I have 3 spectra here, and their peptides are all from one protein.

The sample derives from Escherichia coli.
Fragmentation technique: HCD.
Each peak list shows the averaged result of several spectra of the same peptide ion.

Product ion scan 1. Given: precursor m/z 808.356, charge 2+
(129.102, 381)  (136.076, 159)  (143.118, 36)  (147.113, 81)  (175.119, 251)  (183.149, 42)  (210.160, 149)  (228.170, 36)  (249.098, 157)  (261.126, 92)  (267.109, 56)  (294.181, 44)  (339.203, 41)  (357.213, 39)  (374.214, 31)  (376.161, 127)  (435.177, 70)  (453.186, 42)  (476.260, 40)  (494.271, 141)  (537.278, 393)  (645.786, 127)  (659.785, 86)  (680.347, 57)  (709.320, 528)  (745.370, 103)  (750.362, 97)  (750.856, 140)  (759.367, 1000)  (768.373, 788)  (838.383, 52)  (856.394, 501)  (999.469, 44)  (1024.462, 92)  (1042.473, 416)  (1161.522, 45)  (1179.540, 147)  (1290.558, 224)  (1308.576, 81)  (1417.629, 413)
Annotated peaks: y1 (175.119), y3 (374.214), y4 (537.278), y6 (709.320), y7 (856.394), y8 (1042.473), b2 (228.170), b3 (357.213), y7-18 (838.383), y8-18 (1024.462), b2-18 (210.160), b3-18 (339.203), p-98(2+) (759.367), Y immonium (136.076)
First choice: KVEH[+79.9663]WFGDYAQR
Probability correct: 0.99
Close rivals: none in contention

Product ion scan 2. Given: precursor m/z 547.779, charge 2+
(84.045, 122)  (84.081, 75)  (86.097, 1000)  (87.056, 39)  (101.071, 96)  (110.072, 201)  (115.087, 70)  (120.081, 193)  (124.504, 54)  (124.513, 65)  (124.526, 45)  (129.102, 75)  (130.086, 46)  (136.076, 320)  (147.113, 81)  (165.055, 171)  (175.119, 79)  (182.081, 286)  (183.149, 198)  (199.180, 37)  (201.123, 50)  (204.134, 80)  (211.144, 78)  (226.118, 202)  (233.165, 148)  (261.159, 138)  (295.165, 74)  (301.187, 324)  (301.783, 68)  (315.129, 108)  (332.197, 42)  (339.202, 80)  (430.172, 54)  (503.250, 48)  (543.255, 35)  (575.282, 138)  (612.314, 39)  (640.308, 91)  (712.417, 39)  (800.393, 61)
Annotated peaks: y1 (182.081), y2 (295.165), b2 (261.159), b3 (332.197), b5 (575.282), b7 (800.393), y4-17 (503.250), a2 (233.165), int. PQ (226.118), int. AQD (315.129), int. PQL (339.202), Q-17 immonium (84.045), L/I immonium (86.097), Q immonium (101.071), F immonium (120.081), Y immonium (136.076)
First choice: LFAQDPQLY
Probability correct: 0.99
Close rivals: none in contention

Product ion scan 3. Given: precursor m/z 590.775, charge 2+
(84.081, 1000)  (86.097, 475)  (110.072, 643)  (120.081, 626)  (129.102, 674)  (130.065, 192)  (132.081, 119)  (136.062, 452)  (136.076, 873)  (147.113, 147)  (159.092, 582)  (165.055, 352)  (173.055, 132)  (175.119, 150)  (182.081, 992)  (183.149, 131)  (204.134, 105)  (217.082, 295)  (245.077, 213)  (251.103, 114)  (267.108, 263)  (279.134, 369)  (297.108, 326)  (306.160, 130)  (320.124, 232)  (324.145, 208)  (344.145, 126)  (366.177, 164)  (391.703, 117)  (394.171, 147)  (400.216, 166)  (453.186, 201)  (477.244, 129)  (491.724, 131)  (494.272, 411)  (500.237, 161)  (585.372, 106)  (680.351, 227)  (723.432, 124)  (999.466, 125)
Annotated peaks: y1 (182.081), y2 (297.108), b4 (494.272), b5 (680.351), b8 (999.466), b8(2+) (500.237), b4-17 (477.244), b8-17(2+) (491.724), int. GD (173.055), int. EH (267.108), int. FGD (320.124), int. HW (324.145), int. VEH (366.177), int. EHW (453.186), K-17 immonium (84.081), H immonium (110.072), F immonium (120.081), Y immonium (136.076), W immonium (159.092)
First choice: KVEHWFGDY
Probability correct: 0.99
Close rivals: none in contention

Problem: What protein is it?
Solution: T-protein (tyrA, P07023).

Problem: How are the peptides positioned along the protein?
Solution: LFAQDPQLY (295-303), KVEHWFGDY (345-353), KVEHWFGDYAQR (345-356).

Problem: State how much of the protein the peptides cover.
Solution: Of the 373 residues in the protein, the peptides cover 21, or 6%.